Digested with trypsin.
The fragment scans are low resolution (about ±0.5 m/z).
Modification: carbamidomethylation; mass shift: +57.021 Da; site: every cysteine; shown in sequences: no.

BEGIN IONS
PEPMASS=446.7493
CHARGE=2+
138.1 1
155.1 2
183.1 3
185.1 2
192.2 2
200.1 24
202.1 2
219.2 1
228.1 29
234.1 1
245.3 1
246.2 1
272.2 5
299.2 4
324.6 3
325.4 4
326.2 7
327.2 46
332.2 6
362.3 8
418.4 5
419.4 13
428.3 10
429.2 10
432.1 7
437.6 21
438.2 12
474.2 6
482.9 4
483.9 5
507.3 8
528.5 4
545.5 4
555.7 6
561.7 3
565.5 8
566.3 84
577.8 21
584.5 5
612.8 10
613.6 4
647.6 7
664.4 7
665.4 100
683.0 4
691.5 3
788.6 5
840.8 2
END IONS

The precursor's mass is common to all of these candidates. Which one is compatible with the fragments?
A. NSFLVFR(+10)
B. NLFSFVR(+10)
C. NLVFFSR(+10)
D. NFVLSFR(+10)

Candidate C, NLVFFSR(+10).

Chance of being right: 99%
Fragment ions: y5+ (665.4); y4+ (566.3); b3+ (327.2); b2+ (228.1); a2+ (200.1); p-H2O++ (437.6); y3+ (419.4); b4+ (474.2); y2+ (272.2); a3+ (299.2); b6-NH3+ (691.5); y1+ (185.1)